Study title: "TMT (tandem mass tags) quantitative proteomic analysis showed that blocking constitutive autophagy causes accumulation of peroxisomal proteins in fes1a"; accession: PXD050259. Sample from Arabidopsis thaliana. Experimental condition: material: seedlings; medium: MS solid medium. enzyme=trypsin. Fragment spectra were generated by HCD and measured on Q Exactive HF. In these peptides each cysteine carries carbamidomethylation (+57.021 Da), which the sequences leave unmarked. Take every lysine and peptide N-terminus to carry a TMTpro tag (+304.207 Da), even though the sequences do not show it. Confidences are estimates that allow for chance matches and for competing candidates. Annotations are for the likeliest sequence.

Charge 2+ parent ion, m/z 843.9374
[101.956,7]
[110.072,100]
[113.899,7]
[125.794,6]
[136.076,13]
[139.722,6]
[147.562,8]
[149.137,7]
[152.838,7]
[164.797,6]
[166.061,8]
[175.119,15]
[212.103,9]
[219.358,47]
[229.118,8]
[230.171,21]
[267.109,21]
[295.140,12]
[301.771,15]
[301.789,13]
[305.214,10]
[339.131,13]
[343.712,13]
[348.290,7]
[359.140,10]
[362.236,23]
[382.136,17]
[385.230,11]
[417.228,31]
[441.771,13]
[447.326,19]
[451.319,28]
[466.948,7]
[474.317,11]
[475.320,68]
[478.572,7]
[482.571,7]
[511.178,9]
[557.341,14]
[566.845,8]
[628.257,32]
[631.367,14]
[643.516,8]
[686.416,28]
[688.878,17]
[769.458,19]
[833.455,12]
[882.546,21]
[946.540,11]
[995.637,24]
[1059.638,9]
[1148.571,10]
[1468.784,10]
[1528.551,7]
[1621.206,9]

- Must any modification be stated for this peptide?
  Yes, the following: oxidation on M5.

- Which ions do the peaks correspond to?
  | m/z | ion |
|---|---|
| 628.257 | y5 |
| 362.236 | b1 +G |
| 475.320 | b2 +I |
| 686.416 | b4 +PN |
| 833.455 | b5 +M[+15.9949] |
| 946.540 | b6 +L |
| 229.118 | y2-18 |
| 769.458 | b5-64 |
| 447.326 | a2 |
| 359.140 | int PNM[+15.9949] |
| 382.136 | int HED |
| 511.178 | int HEDE |
| 110.072 | imm(H) |
| 305.214 | whole tag |

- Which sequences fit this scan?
  GIPNM[+15.9949]LLHEDEV [99%]

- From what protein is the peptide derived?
  Multifunctional methyltransferase subunit TRM112 homolog A (TRM112A, Q8LFJ5), residues 113 to 124 (other genes whose proteins hold it: 1).

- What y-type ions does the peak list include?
  y5.